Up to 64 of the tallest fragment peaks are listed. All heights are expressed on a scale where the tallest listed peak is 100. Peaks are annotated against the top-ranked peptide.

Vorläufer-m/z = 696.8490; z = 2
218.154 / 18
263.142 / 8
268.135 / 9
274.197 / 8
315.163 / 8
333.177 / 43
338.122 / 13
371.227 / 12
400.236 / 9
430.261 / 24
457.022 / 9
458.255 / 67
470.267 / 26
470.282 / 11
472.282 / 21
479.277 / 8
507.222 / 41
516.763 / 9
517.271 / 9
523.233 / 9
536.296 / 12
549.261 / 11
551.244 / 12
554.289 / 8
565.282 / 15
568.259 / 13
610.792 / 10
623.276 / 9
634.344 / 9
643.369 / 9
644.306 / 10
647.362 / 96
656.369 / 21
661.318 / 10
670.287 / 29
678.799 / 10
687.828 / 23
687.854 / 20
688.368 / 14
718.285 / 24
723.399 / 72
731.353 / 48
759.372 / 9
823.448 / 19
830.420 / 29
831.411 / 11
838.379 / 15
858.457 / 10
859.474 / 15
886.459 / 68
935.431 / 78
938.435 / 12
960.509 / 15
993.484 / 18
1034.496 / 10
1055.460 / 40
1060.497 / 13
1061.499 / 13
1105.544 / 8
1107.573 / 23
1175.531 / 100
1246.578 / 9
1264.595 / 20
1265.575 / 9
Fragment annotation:
m/z 218.154: y2+
m/z 315.163: y3-H2O+
m/z 333.177: y3+
m/z 430.261: a4+
m/z 458.255: b4+
m/z 507.222: y4+
m/z 634.344: b6-H2O+
m/z 670.287: y5+
m/z 687.828: precursor-H2O++
m/z 718.285: int(PPAYC[Propionamide]D)
m/z 723.399: b7+
m/z 838.379: y7+
m/z 886.459: b8+
m/z 935.431: y8+
m/z 1060.497: b9+
m/z 1061.499: b9+ isotope
m/z 1175.531: b10+
m/z 1246.578: b11+
Proposed peptides:
1) GLMRPPAYC[Propionamide]DAK (0.99)
Mods: propionamide on C9
Precursor mass error: +10.4 ppm
Matched intensity: 47%
Cleavages seen: 7 of 11
Neutral mass: 1391.683 Da
Order not fixed by the main ion series: G1-R4, P6-A7

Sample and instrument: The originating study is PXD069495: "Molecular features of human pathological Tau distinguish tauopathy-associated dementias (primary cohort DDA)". The material is from Homo sapiens. Conditions of this sample: material: cerebral cortex; clinical group: Alzheimer disease; extract: sarkosyl-insoluble fraction. Proteins were subjected to digestion with trypsin. Mass spectrometer: timsTOF Pro.